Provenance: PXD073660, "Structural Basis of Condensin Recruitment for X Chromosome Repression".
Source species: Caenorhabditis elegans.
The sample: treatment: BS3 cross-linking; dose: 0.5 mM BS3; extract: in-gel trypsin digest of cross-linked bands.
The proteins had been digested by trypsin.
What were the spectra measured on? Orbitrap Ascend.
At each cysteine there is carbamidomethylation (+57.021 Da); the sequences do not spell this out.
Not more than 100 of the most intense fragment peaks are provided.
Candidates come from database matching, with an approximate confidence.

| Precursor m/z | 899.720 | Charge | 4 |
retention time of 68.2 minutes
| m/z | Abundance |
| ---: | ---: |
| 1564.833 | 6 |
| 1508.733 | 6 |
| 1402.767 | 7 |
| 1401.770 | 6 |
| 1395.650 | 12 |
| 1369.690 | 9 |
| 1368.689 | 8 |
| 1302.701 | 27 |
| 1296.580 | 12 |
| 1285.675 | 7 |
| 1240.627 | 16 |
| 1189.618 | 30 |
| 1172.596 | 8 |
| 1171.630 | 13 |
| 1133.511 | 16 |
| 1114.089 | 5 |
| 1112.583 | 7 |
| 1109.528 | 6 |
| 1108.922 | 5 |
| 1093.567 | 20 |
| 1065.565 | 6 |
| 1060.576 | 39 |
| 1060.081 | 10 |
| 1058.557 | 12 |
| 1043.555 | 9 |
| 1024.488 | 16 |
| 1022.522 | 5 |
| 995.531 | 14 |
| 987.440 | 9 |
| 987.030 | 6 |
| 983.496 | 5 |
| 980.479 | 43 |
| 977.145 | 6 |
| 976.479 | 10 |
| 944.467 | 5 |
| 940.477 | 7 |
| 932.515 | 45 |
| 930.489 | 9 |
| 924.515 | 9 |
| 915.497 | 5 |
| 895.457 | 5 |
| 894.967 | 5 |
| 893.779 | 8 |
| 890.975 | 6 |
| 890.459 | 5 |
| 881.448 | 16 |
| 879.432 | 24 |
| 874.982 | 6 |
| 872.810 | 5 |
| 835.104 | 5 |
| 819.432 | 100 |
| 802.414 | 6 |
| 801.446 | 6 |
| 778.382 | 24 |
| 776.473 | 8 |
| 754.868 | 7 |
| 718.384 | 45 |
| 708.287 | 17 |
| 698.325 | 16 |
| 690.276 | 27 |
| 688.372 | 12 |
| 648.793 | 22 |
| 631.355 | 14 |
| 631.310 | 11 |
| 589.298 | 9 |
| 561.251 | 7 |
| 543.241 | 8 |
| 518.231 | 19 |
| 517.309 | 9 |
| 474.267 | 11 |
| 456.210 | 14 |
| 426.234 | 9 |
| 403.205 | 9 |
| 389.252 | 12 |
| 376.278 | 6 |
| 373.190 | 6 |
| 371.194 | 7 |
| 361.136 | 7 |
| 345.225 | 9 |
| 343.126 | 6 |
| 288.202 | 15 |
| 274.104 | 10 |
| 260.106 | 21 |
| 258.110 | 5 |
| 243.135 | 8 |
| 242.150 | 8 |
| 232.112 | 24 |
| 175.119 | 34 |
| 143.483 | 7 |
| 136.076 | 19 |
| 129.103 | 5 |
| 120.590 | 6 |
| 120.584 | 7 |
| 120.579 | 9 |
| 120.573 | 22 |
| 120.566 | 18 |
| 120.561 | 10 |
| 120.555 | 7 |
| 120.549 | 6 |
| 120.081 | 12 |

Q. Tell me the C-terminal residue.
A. Arginine, R.

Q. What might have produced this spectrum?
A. KCLAEILKTDSLSM(+15.99)PSIQYVLEQLTSNQTLR (very high)

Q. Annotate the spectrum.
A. {"136.076": "imm Y", "175.119": "y1+", "288.202": "y2+", "371.194": "LEQ internal", "389.252": "y3+", "426.234": "PSIQ internal", "517.309": "y4+", "589.298": "PSIQY internal", "631.355": "y5+", "718.384": "y6+", "819.432": "y7+", "915.497": "y8-NH3+", "932.515": "y8+", "987.030": "y17-NH3++", "995.531": "y17++", "1043.555": "y9-NH3+", "1060.576": "y9+", "1065.565": "y28+++", "1172.596": "y10-NH3+", "1189.618": "y10+", "1285.675": "y11-NH3+", "1302.701": "y11+", "1401.770": "y12+", "1402.767": "y12+ iso1", "1564.833": "y13+"}

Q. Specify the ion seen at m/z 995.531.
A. Peak m/z 995.531 -> y17++: the last 17 residues (PSIQYVLEQLTSNQTLR), charge 2+.

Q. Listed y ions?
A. y1, y2, y3, y4, y5, y6, y7, y8, y9, y10, y11, y12, y13, y17 and y28.

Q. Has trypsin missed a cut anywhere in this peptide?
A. The number of missed sites is 2: after K1 and K8.